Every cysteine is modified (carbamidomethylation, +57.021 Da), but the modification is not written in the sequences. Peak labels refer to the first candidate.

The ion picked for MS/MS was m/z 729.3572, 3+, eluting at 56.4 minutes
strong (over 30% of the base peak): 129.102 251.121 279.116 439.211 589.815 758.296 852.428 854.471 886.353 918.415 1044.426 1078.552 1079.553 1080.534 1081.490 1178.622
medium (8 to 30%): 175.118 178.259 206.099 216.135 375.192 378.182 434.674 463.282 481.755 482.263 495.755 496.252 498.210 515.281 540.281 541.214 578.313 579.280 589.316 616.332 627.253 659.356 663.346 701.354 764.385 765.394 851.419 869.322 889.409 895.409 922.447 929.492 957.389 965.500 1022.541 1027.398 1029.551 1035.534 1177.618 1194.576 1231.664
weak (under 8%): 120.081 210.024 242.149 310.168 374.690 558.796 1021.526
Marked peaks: y1 = 175.12, y3 = 498.21, y4 = 627.25, y5 = 758.30, y6 = 886.35, y7 = 957.39, y8 = 1044.43, b2 = 216.14, b9 = 1029.55, b9^2 = 515.28, y6-NH3 = 869.32, y6-H2O^2 = 434.67, y8-NH3 = 1027.40
Peptide: SKIQKLESDISAQMEYCR
Estimated confidence: 0.99
Monoisotopic mass: 2185.0507 Da; Error: -0.4 ppm; Measured neutral mass: 2185.050 Da; Order not fixed by the main ion series: S1-K2, I3-D9, Y16-C17

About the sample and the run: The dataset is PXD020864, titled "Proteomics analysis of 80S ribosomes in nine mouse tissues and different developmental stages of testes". The biological material was derived from Mus musculus. Conditions of this sample: material: kidney; time: adult; extract: 80S ribosome (monosome) proteins. Enzyme used for proteolysis: trypsin. Fragmentation was carried out by HCD, with Orbitrap Fusion Lumos as the instrument.